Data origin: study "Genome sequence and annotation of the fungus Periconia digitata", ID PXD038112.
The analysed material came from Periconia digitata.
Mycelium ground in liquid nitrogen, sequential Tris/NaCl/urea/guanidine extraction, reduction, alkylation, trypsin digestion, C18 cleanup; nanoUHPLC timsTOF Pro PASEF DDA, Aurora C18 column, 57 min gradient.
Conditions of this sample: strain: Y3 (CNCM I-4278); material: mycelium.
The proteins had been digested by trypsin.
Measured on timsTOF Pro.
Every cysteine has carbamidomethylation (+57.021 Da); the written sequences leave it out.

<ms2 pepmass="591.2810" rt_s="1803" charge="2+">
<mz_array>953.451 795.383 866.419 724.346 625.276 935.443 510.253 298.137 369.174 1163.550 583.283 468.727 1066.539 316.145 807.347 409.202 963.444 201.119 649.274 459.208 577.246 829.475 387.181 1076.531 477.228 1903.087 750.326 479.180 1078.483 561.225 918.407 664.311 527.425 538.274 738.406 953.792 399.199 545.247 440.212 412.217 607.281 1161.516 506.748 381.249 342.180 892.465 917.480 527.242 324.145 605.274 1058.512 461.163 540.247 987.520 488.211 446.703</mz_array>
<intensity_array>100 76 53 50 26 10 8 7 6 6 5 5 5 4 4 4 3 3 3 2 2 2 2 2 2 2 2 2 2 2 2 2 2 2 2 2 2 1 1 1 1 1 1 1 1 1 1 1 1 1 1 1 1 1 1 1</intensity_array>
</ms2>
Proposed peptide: DLSAAVDTFDK, probability 99%
Molecular formula: C51H80N12O20
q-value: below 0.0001
Protein's organism: Periconia digitata
Observed mass: 1180.547 Da
What each peak is: 201.119 is a2+; 298.137 is b3-H2O+; 316.145 is b3+; 369.174 is b4-H2O+; 387.181 is b4+; 409.202 is y3+; 440.212 is b5-H2O+; 477.228 is y9++; 510.253 is y4+; 625.276 is y5+; 724.346 is y6+; 795.383 is y7+; 866.419 is y8+; 935.443 is y9-H2O+; 953.451 is y9+; 1066.539 is y10+